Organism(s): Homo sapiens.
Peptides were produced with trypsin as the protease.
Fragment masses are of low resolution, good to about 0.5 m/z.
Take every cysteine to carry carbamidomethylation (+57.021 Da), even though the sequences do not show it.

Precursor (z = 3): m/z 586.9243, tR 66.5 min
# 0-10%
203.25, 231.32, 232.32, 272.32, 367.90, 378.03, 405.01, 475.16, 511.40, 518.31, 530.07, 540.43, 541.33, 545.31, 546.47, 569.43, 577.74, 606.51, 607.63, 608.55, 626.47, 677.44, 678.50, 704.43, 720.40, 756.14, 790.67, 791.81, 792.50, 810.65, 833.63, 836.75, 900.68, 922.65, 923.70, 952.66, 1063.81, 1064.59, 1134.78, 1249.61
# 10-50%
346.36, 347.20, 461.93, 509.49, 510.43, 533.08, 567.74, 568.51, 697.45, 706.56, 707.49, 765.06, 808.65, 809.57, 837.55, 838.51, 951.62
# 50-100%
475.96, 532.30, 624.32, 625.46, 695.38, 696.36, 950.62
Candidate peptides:
* MVEDACMLLADYN(deam)GR, probability 80%
* MVEDACMLLADYNGR via the M+1 peak, probability 10%
Deamidation and a 13C precursor both add about 1 Da.
Neutral mass: 1757.751 Da
Peak annotations (top candidate): 232.32 y2 +GR, 347.20 y3 +N(deam), 510.43 y4 +Y, 809.57 y7 +LAD, 922.65 y8 +L, 461.93 y8^2, 607.63 y10^2 +CM, 231.32 b2 +MV, 546.47 b5 +EDA, 706.56 b6 +C, 837.55 b7 +M, 950.62 b8 +L, 475.96 b8^2, 1063.81 b9 +L, 532.30 b9^2, 1134.78 b10 +A, 567.74 b10^2, 1249.61 b11 +D, 203.25 a2, 678.50 y6-H2O or a6, 511.40 y4 iso1, 810.65 y7 iso1, 838.51 b7 iso1, 923.70 y8 iso1, 951.62 b8 iso1